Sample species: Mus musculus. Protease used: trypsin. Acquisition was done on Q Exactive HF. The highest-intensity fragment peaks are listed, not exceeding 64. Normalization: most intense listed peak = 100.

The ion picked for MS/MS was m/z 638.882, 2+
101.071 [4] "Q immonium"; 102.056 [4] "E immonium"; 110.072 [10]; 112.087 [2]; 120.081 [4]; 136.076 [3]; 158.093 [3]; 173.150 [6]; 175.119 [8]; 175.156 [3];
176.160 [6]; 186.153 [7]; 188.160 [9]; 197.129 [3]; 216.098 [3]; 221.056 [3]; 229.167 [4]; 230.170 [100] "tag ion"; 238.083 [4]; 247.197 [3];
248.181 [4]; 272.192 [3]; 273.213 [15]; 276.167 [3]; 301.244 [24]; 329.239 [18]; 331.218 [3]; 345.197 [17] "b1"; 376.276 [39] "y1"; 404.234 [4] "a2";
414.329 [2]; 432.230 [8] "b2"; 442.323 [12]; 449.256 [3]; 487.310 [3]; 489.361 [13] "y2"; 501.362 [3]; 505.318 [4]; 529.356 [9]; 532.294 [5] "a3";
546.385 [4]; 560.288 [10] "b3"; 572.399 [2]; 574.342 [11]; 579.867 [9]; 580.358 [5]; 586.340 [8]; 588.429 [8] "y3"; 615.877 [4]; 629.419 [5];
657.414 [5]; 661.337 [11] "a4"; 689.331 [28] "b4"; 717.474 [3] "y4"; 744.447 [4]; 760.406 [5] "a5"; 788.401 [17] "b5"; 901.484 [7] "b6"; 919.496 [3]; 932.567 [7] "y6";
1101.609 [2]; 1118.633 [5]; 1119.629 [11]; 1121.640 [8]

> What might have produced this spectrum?
(tmt)-N(deam)SQEVLK(tmt) - 0.99

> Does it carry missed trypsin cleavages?
Zero missed sites.